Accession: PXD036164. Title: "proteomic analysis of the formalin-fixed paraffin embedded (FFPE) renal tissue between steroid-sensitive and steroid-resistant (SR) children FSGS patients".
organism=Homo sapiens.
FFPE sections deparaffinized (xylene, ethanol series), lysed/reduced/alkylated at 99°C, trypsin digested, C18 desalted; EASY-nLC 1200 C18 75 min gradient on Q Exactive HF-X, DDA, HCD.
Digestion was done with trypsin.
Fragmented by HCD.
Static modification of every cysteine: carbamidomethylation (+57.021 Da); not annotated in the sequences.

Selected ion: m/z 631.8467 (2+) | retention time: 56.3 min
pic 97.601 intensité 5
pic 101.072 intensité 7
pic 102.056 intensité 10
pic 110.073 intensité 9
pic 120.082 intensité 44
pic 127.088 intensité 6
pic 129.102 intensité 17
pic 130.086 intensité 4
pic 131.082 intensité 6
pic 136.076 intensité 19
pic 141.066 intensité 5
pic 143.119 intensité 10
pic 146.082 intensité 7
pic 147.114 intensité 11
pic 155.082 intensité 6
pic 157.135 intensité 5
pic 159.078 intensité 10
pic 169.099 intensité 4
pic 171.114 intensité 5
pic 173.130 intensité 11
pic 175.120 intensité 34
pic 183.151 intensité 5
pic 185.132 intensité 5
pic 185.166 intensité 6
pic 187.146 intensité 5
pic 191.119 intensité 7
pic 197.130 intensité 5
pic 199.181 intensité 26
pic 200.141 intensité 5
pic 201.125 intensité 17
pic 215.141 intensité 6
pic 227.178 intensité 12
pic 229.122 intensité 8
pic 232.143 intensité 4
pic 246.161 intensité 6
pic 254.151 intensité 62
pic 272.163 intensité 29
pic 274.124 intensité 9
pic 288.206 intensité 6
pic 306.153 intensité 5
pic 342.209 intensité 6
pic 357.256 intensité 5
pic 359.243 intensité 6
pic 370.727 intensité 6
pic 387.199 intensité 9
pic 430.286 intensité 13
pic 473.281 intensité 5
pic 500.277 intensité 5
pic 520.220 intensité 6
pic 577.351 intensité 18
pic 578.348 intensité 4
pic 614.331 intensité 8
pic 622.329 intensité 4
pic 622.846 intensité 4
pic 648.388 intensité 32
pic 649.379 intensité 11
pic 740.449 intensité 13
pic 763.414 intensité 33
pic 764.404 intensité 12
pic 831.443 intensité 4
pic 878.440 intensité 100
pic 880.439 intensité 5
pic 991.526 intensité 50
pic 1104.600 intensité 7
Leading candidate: ASLIDDAFALAR - 99%
Modified residues: none; Calculated mass: 1261.6667 Da; Error: +9.7 ppm; Explained intensity: 67%; Residues the ladder does not order: A1-S2
Matched peaks: 120.08 = imm F | 131.08 = a2 | 141.07 = b2-18 | 157.14 = internal AL-28 | 159.08 = b2 | 173.13 = internal SL-28 | 175.12 = y1 | 185.13 = internal AL | 199.18 = internal LI-28 | 201.13 = internal SL | 227.18 = internal LI | 229.12 = internal ID | 246.16 = y2 | 254.15 = b3-18 | 272.16 = b3 | 342.21 = y3-17 | 359.24 = y3 | 430.29 = y4 | 500.28 = b5 | 577.35 = y5 | 622.85 = parent-18^2+ | 648.39 = y6 | 763.41 = y7 | 878.44 = y8 | 991.53 = y9 | 1104.60 = y10